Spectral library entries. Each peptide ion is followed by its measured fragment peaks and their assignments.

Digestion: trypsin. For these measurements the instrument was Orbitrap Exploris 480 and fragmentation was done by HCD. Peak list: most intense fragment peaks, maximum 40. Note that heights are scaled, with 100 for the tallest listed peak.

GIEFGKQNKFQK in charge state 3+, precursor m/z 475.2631
[102.055:6] <imm E>,[120.082:12] <imm F>,[129.103:38] <y1-H2O>,[130.087:8] <y1-NH3>,[136.076:6],[143.119:100] <a2>,[143.538:4],[147.113:14] <y1>,[171.114:19] <b2>,[175.120:7]
[186.125:11] <internal-GK>,[191.119:8],[215.139:5],[246.157:14],[247.160:18],[249.125:11],[258.146:11] <y2-NH3>,[300.162:5] <b3>,[301.187:6],[412.557:6]
[412.894:6],[460.769:5] <y7++>,[461.265:7],[466.257:5],[480.765:5] <y8-NH3++>,[481.252:5],[489.285:17] <y8++>,[554.295:7] <y9-NH3++>,[562.818:32] <y9++>,[609.817:12]
[618.332:26] <y10-H2O++>,[627.340:32] <y10++>,[660.366:5],[664.374:6] <y5>,[688.371:11],[731.403:10],[775.413:4] <y6-NH3>,[792.445:4] <y6>,[814.420:4],[977.550:8] <y8>
Estimated confidence: 99%

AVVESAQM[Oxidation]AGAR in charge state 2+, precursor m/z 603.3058
[120.082:2],[129.103:6],[143.119:7] <a2>,[171.114:10] <b2>,[175.121:5] <y1>,[176.490:1],[187.218:1],[201.125:3],[207.114:1],[225.162:2]
[229.121:3],[235.109:1],[255.147:3],[270.183:2] <b3>,[272.146:2],[272.173:100],[303.179:2] <y3>,[374.215:2] <y4>,[387.200:2],[509.247:1] <y10-H2O++>
[518.246:1] <y10++>,[521.252:3] <y5>,[576.135:1],[585.321:2],[586.300:2],[649.313:4] <y6>,[656.351:2] <y7-CH4SO>,[720.352:4] <y7>,[743.387:5] <y8-CH4SO>,[807.380:12] <y8>
[872.426:6] <y9-CH4SO>,[918.445:1],[936.424:9] <y9>,[940.484:2],[971.492:3] <y10-CH4SO>,[1035.490:5] <y10>
Estimated confidence: 99%

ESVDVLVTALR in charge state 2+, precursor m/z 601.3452
[110.072:8],[120.081:81],[129.103:27],[136.076:14],[175.120:20] <y1>,[186.125:12],[197.130:7],[199.072:9] <b2-H2O>,[205.098:14],[217.083:9] <b2>
[298.142:10] <b3-H2O>,[304.163:42],[319.142:49],[334.142:13],[373.189:12],[390.216:17],[413.170:22] <b4-H2O>,[460.290:22] <y4>,[484.242:7],[488.268:9]
[520.257:10],[559.357:33] <y5>,[566.258:17],[571.322:15],[637.298:43],[642.362:24],[650.852:23],[672.444:53] <y6>,[710.385:8],[724.384:14]
[755.447:28],[771.515:16] <y7>,[784.367:100],[827.403:7],[873.497:10],[883.431:18],[886.541:34] <y8>,[985.609:9] <y9>,[997.483:12],[1054.502:14]
Estimated confidence: 99%